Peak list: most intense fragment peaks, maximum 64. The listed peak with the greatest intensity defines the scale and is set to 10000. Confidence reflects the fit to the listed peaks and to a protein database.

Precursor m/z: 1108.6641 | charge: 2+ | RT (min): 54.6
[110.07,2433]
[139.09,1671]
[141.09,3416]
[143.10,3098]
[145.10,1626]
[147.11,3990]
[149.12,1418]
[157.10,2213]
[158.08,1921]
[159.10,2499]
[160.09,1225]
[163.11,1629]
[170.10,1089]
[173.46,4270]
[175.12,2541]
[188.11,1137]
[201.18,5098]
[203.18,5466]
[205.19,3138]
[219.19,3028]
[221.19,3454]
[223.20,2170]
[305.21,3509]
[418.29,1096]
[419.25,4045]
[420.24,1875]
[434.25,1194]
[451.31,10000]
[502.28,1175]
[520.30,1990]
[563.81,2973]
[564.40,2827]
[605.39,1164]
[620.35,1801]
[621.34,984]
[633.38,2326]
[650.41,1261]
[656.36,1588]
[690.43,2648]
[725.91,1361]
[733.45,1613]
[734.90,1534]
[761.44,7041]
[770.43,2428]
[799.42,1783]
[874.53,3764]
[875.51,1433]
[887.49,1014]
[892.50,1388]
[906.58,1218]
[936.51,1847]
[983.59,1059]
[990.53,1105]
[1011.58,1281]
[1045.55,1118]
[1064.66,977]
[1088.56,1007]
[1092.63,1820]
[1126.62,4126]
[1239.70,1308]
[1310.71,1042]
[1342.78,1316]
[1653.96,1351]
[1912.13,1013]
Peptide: [+304.2054]-NTLQLHDLATGALLK[+304.2054]
Confidence in the match: secure, 99%
Modified residues: an iTRAQ 8-plex tag on the N-terminus and an iTRAQ 8-plex tag on K15
Molecular formula: C85[13C]14H170N26[15N]2O28
Monoisotopic mass: 2215.3150 Da
Observed mass: 2215.314 Da
Peaks accounted for:
[110.07,2433] imm. H
[139.09,1671] ?
[141.09,3416] ?
[143.10,3098] ?
[145.10,1626] ?
[147.11,3990] ?
[149.12,1418] ?
[157.10,2213] ?
[158.08,1921] ?
[159.10,2499] ?
[160.09,1225] ?
[163.11,1629] ?
[170.10,1089] ?
[173.46,4270] ?
[175.12,2541] ?
[188.11,1137] ?
[201.18,5098] ?
[203.18,5466] ?
[205.19,3138] ?
[219.19,3028] ?
[221.19,3454] ?
[223.20,2170] ?
[305.21,3509] cleaved tag
[418.29,1096] ?
[419.25,4045] b1
[420.24,1875] ?
[434.25,1194] ?
[451.31,10000] y1
[502.28,1175] b2-H2O
[520.30,1990] b2
[563.81,2973] b7(2+)
[564.40,2827] y2
[605.39,1164] a3
[620.35,1801] b8(2+)
[621.34,984] ?
[633.38,2326] b3
[650.41,1261] ?
[656.36,1588] ?
[690.43,2648] ?
[725.91,1361] b11-H2O(2+)
[733.45,1613] a4
[734.90,1534] b11(2+)
[761.44,7041] b4
[770.43,2428] b12(2+)
[799.42,1783] ?
[874.53,3764] b5
[875.51,1433] ?
[887.49,1014] ?
[892.50,1388] ?
[906.58,1218] y6
[936.51,1847] ?
[983.59,1059] a6
[990.53,1105] ?
[1011.58,1281] b6
[1045.55,1118] ?
[1064.66,977] ?
[1088.56,1007] ?
[1092.63,1820] ?
[1126.62,4126] b7
[1239.70,1308] b8
[1310.71,1042] b9
[1342.78,1316] y10
[1653.96,1351] ?
[1912.13,1013] ?

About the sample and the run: Biological source: Sus scrofa domesticus. Recorded for this sample: run type: fraction series; strain: Duroc x Landrace x Large White crossbred; material: longissimus dorsi skeletal muscle; multiplexed diets: control (1.31% lysine), lysine deficiency (0.83% lysine), lysine rescue, pooled reference; fraction: 8. The protein sample was treated with trypsin for digestion. MS instrument: Orbitrap Fusion | fragmentation: HCD.